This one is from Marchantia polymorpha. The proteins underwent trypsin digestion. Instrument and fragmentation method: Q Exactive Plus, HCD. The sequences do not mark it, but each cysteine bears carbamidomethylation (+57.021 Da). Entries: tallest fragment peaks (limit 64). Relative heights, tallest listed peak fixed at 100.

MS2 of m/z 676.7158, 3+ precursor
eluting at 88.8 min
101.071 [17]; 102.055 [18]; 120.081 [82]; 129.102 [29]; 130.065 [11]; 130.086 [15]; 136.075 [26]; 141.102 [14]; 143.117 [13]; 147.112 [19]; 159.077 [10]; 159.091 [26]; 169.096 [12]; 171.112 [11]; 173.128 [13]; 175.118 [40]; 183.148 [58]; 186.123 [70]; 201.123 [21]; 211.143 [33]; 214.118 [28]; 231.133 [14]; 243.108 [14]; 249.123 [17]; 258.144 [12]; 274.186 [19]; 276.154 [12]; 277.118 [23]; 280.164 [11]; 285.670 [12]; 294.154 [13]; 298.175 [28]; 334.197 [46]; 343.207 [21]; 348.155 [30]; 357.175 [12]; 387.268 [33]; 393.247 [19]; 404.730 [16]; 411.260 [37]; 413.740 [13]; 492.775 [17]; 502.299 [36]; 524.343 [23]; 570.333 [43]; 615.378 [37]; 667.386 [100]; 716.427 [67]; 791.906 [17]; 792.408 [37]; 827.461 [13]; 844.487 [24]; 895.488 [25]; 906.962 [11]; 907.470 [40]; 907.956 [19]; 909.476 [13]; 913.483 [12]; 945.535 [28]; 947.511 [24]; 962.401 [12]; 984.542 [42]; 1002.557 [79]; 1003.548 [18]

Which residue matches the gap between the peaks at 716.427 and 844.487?
Taking the difference yields 128.060, in agreement with glutamine (Q), residue mass 128.059.

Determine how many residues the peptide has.
It contains 20 residues.

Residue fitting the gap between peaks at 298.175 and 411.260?
Subtraction gives 113.085, which matches the residue mass of leucine or isoleucine (L/I) (113.084).

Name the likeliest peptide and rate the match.
1. PISLIGSTGSIGTQTLDIVR (0.99)

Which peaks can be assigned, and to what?
175.118 y(1)+
274.186 y(2)+
387.268 y(3)+
502.299 y(4)+
615.378 y(5)+
716.427 y(6)+
844.487 y(7)+
945.535 y(8)+
1002.557 y(9)+
211.143 b(2)+
298.175 b(3)+
411.260 b(4)+
524.343 b(5)+
827.461 y(7)-NH3+
413.740 y(7)-H2O++
984.542 y(9)-H2O+
492.775 y(9)-H2O++
280.164 b(3)-H2O+
393.247 b(4)-H2O+
895.488 b(10)-H2O+
183.148 a(2)+
143.117 internal IG-CO
159.077 internal TG
171.112 internal IG
173.128 internal IS-CO
201.123 internal IS
258.144 internal IGS
101.071 imm Q

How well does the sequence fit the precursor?
Computed m/z 676.7160, giving -0.3 ppm error.

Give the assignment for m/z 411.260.
m/z 411.260 is due to b(4)+, that is, the first 4 residues (PISL), charge 1+.

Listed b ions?
b2, b3, b4 and b5.